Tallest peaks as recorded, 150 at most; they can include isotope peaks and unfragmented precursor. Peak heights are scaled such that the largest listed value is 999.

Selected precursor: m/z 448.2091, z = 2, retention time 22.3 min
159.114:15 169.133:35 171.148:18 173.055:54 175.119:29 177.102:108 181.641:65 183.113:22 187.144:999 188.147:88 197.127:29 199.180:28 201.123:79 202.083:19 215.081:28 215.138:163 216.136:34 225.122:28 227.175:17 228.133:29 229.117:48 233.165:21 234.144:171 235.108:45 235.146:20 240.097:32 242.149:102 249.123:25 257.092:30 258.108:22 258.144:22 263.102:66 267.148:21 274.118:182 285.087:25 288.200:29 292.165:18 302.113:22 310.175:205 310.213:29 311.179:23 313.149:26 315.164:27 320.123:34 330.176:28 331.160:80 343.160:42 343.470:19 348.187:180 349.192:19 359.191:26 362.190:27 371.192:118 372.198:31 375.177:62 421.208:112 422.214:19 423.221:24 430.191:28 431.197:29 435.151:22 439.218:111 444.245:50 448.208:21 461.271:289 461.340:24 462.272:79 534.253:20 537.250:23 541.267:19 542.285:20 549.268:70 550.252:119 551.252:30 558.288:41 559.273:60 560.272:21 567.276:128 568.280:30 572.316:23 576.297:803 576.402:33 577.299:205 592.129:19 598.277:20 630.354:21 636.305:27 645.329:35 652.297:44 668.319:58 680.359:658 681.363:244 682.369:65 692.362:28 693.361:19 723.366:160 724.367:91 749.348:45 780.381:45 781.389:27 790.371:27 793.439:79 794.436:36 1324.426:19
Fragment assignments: 173.055 is b2, 216.136 is y2-H2O, 234.144 is y2, 235.146 is y2 M+1, 302.113 is b3-H2O, 315.164 is int. LNS, 320.123 is b3, 330.176 is y3-H2O, 331.160 is y3-NH3, 343.160 is int. DLN, 348.187 is y3, 349.192 is y3 M+1, 362.190 is y6^2, 430.191 is int. DLNS, 435.151 is b4, 444.245 is y4-NH3, 448.208 is parent^2, 461.271 is y4, 462.272 is y4 M+1, 558.288 is y5-H2O, 559.273 is y5-NH3, 560.272 is y5-NH3 M+1, 576.297 is y5, 577.299 is y5 M+1, 723.366 is y6, 724.367 is y6 M+1, 780.381 is y7, 781.389 is y7 M+1
Putative peptide: DGFDLNSK
ID confidence: very high, 99%
Next best: none
Modified residues: none | Elemental formula: C38H58N10O15 | Error: -5.2 ppm | Explained intensity: 34% | Cleavages seen: 6 of 7 | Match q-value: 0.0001 | Taxon: Saccharomyces cerevisiae
Likely co-fragmented peptide: TLLQEYK/2 at m/z 447.75, with 215.138 is b2, 310.175 is y2, 439.218 is y3, 567.276 is y4, 680.359 is y5, 793.439 is y6

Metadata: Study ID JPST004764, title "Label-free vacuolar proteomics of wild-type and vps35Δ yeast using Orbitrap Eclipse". The specimen is from Saccharomyces cerevisiae. The sample: strain: BY4741; material: isolated vacuoles; genotype: vps35 deletion; time: stationary phase. Protein digestion was performed with trypsin. Acquisition details: instrument Orbitrap Eclipse, fragmentation HCD.